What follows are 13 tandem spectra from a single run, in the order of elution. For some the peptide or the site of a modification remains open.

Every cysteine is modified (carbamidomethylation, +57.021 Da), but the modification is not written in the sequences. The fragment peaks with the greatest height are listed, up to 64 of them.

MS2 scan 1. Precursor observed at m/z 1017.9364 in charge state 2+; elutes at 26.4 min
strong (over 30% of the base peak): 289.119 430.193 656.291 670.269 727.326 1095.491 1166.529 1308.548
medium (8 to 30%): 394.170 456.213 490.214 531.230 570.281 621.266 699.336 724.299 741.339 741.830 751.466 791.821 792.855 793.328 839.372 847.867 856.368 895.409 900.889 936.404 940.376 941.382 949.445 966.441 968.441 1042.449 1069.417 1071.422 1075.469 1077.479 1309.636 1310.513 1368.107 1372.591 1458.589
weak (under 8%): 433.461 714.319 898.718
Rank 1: AEGTAPEAPAAESESTTEASE
Match probability: 90%
Theoretical neutral mass: 2033.8549 Da
Taxon: Flavobacterium johnsoniae
Measured neutral mass: 2033.858 Da
Stretches of unproven order: A1-A5, P6-E7, P9-A10, S13-E14, S15-E21
Assigned peaks: 430.193 is b(5), 656.291 is b(7), 724.299 is y(7), 727.326 is b(8), 895.409 is b(10), 940.376 is y(9), 941.382 is y(9) 13C, 966.441 is b(11), 1069.417 is y(10), 1077.479 is b(12)-H2O, 1095.491 is b(12), 1308.548 is y(13)

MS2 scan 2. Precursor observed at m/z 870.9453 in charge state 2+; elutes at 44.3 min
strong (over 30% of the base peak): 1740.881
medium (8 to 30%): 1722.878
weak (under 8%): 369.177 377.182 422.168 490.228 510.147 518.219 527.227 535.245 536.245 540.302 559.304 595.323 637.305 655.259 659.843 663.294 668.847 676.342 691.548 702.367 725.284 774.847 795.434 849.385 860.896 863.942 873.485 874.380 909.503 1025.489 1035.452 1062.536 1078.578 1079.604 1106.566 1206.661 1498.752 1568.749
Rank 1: EIYEQPSVIKDTYR
Match probability: 90%
Theoretical neutral mass: 1739.8730 Da
Taxon: Flavobacterium johnsoniae
Measured neutral mass: 1739.876 Da
Stretches of unproven order: E1-I2, Y3-E4, P6-V8, I9-T12, Y13-R14
Assigned peaks: 535.245 is b(4), 536.245 is y(4)-H2O, 595.323 is y(10)-NH3 2+, 659.843 is y(11)-NH3 2+, 663.294 is b(5), 702.367 is b(12) 2+, 795.434 is y(6), 1078.578 is y(9), 1206.661 is y(10), 1498.752 is y(12), 1740.881 is p

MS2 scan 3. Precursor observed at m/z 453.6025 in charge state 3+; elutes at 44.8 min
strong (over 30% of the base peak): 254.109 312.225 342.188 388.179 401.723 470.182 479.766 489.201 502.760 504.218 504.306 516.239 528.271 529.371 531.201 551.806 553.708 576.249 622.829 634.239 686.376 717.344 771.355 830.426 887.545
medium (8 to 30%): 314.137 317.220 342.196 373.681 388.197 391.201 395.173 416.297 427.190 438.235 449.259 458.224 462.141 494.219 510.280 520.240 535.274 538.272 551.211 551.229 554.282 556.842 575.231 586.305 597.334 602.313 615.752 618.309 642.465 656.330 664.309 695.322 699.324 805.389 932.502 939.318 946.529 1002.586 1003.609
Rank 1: IDKDTSGLLVVAK
Match probability: 90%
Theoretical neutral mass: 1357.7817 Da
Measured neutral mass: 1357.786 Da
Stretches of unproven order: I1-K3, T5-G7, L9-V10, V11-K13
Assigned peaks: 317.220 is y(3), 529.371 is y(5), 556.842 is y(11)-H2O 2+, 642.465 is y(6), 699.324 is b(7)-H2O, 717.344 is b(7), 830.426 is b(8), 887.545 is y(9), 1002.586 is y(10)

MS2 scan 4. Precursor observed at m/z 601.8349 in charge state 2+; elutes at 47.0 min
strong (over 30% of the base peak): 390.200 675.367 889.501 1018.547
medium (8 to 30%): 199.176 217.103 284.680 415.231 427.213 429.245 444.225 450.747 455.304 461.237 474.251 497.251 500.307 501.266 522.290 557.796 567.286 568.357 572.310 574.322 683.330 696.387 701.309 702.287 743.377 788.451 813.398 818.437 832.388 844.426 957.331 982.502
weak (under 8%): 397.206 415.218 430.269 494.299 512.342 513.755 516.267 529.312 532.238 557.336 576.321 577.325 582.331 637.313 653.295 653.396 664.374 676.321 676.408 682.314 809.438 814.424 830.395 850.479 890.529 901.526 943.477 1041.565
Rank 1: ALETITIAGEGK
Match probability: 99%
Theoretical neutral mass: 1201.6554 Da
Measured neutral mass: 1201.655 Da
Stretches of unproven order: A1-L2, G9-K12
Assigned peaks: 390.200 is y(4), 397.206 is b(4)-H2O, 415.218 is b(4), 461.237 is y(5), 501.266 is y(10)-NH3 2+, 574.322 is y(6), 675.367 is y(7), 788.451 is y(8), 889.501 is y(9), 1018.547 is y(10)

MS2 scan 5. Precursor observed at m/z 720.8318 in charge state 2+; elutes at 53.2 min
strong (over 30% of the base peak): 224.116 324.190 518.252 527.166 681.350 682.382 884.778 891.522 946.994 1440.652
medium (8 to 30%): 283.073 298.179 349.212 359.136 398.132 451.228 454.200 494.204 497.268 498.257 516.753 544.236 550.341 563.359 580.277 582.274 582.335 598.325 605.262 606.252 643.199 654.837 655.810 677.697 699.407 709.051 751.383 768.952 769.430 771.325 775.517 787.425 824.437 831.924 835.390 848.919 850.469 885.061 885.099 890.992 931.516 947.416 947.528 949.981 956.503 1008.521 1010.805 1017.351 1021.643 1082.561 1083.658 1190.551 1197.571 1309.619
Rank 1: ENDGEDVVHLVTN
Match probability: 90%
Theoretical neutral mass: 1439.6529 Da
Measured neutral mass: 1439.649 Da
Stretches of unproven order: E1-N2, G4-V7, V8-N13
Assigned peaks: 398.132 is b(4)-H2O, 527.166 is b(5)-H2O, 682.382 is y(6), 1082.561 is y(10), 1190.551 is b(11)-NH3, 1197.571 is y(11), 1440.652 is p

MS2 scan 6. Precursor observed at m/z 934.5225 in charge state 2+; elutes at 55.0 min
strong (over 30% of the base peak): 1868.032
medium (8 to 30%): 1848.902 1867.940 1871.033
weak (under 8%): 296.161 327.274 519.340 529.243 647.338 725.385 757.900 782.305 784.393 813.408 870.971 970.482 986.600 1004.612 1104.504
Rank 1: KILYACDTLSLSSIKR
Match probability: 60%
Measured neutral mass: 1867.030 Da
Assigned peaks: 327.274 is a(3), 986.600 is y(9)-H2O, 1004.612 is y(9), 1868.032 is p

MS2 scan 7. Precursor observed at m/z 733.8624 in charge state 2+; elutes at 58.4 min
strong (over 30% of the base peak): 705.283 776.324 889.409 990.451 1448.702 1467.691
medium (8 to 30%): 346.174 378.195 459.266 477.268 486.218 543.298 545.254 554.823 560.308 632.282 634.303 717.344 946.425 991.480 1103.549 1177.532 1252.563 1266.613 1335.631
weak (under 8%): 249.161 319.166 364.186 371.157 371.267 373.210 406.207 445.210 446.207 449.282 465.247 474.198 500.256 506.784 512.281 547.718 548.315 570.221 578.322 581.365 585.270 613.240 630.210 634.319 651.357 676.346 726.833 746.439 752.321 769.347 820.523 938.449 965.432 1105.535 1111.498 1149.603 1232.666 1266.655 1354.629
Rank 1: LSYLTIACGDPEK
Match probability: 99%
Theoretical neutral mass: 1465.7123 Da
Measured neutral mass: 1465.710 Da
Stretches of unproven order: L1-S2, G9-D10, P11-K13
Assigned peaks: 346.174 is b(3)-H2O, 364.186 is b(3), 373.210 is y(3), 445.210 is y(8) 2+, 446.207 is internal-TIAC, 459.266 is b(4)-H2O, 477.268 is b(4), 545.254 is y(5), 560.308 is b(5)-H2O, 578.322 is b(5), 705.283 is y(6), 776.324 is y(7), 889.409 is y(8), 990.451 is y(9), 1103.549 is y(10), 1266.613 is y(11), 1335.631 is y(12)-H2O

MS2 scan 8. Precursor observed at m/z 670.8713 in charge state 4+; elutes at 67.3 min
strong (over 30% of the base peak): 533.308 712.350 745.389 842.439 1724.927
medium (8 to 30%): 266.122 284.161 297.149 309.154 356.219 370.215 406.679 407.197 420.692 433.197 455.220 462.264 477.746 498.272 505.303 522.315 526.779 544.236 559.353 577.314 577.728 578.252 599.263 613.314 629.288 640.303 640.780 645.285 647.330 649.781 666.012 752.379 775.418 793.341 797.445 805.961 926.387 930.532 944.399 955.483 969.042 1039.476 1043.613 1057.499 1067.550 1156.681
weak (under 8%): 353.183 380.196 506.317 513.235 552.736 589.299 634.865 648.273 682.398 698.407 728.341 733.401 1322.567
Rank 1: KAVYAPDPLDPTQQILIEEGQKVK
Match probability: 90%
Theoretical neutral mass: 2679.4483 Da
Taxon: Flavobacterium johnsoniae
Measured neutral mass: 2679.456 Da
Stretches of unproven order: K1-Y4, P6-D7, L9-D10, P11-Q14, I17-E19, G20-K24
Assigned peaks: 356.219 is internal-LIE, 462.264 is b(4), 522.315 is y(9) 2+, 526.779 is b(10)-H2O 2+, 533.308 is b(5), 559.353 is y(5), 698.407 is y(12)-NH3 2+, 745.389 is b(7), 797.445 is y(14)-NH3 2+, 805.961 is y(14) 2+, 842.439 is b(8), 930.532 is y(8), 1043.613 is y(9), 1156.681 is y(10)
Likely also present: LHEFNSESILEISYSDK (3+, m/z 670.99): 380.196 is b(3), 712.350 is y(6), 728.341 is b(6), 1057.499 is b(9)

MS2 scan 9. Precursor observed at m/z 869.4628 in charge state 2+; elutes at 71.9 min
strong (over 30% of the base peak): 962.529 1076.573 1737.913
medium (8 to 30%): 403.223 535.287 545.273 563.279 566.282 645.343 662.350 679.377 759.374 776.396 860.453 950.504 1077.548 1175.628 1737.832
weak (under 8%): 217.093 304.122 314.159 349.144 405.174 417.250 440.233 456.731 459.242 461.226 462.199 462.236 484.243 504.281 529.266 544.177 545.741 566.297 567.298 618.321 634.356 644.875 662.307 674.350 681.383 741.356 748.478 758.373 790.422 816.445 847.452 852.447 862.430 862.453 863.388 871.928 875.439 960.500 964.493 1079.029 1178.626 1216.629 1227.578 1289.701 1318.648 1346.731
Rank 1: TGSFGLVNPSVLYQQK
Match probability: 99%
Theoretical neutral mass: 1736.9097 Da
Taxon: Flavobacterium johnsoniae
Measured neutral mass: 1736.911 Da
Stretches of unproven order: T1-G2, S3-G5, P9-V11, Q14-K16
Assigned peaks: 403.223 is y(3), 417.250 is internal-FGLV, 504.281 is internal-VLYQ, 535.287 is a(6), 545.273 is b(6)-H2O, 563.279 is b(6), 566.297 is y(4), 634.356 is a(7), 644.875 is y(11) 2+, 662.350 is b(7), 679.377 is y(5), 758.373 is b(8)-H2O, 759.374 is b(8)-NH3, 776.396 is b(8), 790.422 is y(14) 2+, 847.452 is y(7)-H2O, 860.453 is p-H2O 2+, 962.529 is y(8), 1076.573 is y(9), 1175.628 is y(10), 1318.648 is b(13)-NH3, 1737.913 is p

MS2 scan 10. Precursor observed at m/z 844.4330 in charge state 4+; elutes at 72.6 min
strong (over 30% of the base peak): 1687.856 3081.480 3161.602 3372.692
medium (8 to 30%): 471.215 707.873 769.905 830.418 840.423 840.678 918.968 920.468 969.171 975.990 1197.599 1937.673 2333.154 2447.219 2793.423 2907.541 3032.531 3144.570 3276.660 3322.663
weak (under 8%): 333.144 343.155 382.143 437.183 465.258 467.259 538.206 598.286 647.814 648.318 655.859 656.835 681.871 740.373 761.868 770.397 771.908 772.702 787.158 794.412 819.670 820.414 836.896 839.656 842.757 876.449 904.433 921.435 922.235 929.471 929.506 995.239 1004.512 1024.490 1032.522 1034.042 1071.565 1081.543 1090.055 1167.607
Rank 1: VNEQIENKIENLNFFEKENLVNSMHTIK
Match probability: 90%
Theoretical neutral mass: 3373.6976 Da
Taxon: Flavobacterium johnsoniae
Measured neutral mass: 3373.703 Da
Stretches of unproven order: V1-N2, I5-E10, E16-E18, N22-K28
Assigned peaks: 343.155 is b(3), 471.215 is b(4), 647.814 is b(11)-NH3 2+, 648.318 is b(11)-NH3 2+ 13C, 740.373 is b(18) 3+, 769.905 is b(13) 2+, 771.908 is y(13) 2+, 830.418 is y(7), 918.968 is y(15) 2+, 929.471 is y(8), 975.990 is y(16) 2+, 1032.522 is y(17) 2+, 1197.599 is b(10), 1687.856 is p 2+, 2333.154 is b(19), 3032.531 is y(25), 3144.570 is y(26)-NH3, 3161.602 is y(26)

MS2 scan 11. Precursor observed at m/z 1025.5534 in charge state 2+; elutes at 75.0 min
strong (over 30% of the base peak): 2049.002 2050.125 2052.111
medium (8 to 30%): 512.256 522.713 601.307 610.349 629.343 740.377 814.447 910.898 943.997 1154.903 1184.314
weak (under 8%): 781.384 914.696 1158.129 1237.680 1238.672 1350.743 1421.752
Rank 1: VPMTTVALPMVHDSIPLTK
Match probability: 60%
Measured neutral mass: 2049.092 Da
Assigned peaks: 512.256 is b(5)-H2O, 629.343 is b(6), 740.377 is b(14) 2+, 1237.680 is y(11), 1350.743 is y(12)

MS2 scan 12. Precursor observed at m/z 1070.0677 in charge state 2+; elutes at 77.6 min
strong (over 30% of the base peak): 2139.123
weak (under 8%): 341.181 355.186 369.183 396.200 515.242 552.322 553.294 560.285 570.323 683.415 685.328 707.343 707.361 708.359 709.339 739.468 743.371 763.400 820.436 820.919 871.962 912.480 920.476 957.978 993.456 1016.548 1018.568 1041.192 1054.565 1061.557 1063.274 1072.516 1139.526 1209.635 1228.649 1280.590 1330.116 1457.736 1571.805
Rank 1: GLLNTAINDPNPVLFFEHK
Match probability: 90%
Theoretical neutral mass: 2138.1160 Da
Measured neutral mass: 2138.121 Da
Stretches of unproven order: G1-T5, N8-D9, P10-N11, P12-V13, F16-K19
Assigned peaks: 552.322 is b(6)-H2O, 553.294 is b(6)-NH3, 560.285 is y(4), 570.323 is b(6), 683.415 is b(7), 707.343 is y(5), 820.436 is y(6), 820.919 is y(14) 2+, 912.480 is b(9), 1016.548 is y(8), 1061.557 is p-NH3 2+, 1209.635 is y(10)-H2O, 2139.123 is p

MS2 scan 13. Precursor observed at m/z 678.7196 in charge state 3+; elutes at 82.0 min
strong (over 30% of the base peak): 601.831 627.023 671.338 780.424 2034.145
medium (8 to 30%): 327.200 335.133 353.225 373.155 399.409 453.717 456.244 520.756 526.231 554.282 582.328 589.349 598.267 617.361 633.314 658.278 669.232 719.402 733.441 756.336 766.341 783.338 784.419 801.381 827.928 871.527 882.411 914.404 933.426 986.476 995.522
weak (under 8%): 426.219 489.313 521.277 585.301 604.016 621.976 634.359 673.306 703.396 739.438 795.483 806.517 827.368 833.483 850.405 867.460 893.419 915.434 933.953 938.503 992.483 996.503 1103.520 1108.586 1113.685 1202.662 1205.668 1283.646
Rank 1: VGHINLVVPIAHIWYFR
Match probability: 90%
Theoretical neutral mass: 2033.1363 Da
Taxon: Flavobacterium johnsoniae
Measured neutral mass: 2033.137 Da
Stretches of unproven order: V1-N5, L6-V7, P9-A11, W14-R17
Assigned peaks: 521.277 is b(5), 601.831 is y(9) 2+, 617.361 is b(12)-NH3 2+, 671.338 is y(4), 733.441 is b(7), 784.419 is y(5), 1113.685 is b(11), 1202.662 is y(9), 2034.145 is p

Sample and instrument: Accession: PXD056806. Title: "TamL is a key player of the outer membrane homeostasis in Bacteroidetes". The specimen is from Flavobacterium johnsoniae. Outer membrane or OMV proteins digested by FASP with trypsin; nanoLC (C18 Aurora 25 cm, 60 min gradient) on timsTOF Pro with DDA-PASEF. The sample: medium: CYE medium. The protease here was trypsin. Measurements were performed with timsTOF Pro as the instrument.